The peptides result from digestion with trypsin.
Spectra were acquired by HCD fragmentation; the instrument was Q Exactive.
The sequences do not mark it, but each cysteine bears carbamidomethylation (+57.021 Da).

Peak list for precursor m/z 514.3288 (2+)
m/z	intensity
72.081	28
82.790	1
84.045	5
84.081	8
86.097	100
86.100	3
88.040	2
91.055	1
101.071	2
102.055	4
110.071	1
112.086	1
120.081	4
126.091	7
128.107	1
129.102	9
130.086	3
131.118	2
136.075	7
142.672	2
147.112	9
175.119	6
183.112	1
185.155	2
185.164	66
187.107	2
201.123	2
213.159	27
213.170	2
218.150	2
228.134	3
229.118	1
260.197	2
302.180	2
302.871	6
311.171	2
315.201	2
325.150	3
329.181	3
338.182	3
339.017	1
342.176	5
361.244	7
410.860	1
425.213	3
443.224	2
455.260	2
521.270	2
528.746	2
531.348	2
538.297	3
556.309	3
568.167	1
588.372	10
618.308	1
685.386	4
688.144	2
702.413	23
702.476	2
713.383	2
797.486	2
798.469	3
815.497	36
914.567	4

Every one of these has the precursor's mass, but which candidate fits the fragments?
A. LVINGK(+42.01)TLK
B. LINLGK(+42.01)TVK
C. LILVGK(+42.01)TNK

Answer: A (LVINGK(+42.01)TLK). Counting the matched b and y ions gives 9 for A, 2 for B and 2 for C.

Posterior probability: 0.90
Annotation: 72.081 imm. V, 84.081 imm. K-NH3, 86.097 imm. L/I, 126.091 imm. K(ac)-NH3, 129.102 y1-H2O, 130.086 y1-NH3, 147.112 y1, 185.164 a2, 213.159 b2, 228.134 IN internal, 260.197 y2, 311.171 GK(+42.01)T-H2O internal, 329.181 GK(+42.01)T internal, 342.176 NGK(+42.01) internal, 361.244 y3, 443.224 NGK(+42.01)T internal, 455.260 INGK(+42.01) internal, 531.348 y4, 588.372 y5, 685.386 y6-NH3, 702.413 y6, 797.486 y7-H2O, 798.469 y7-NH3, 815.497 y7, 914.567 y8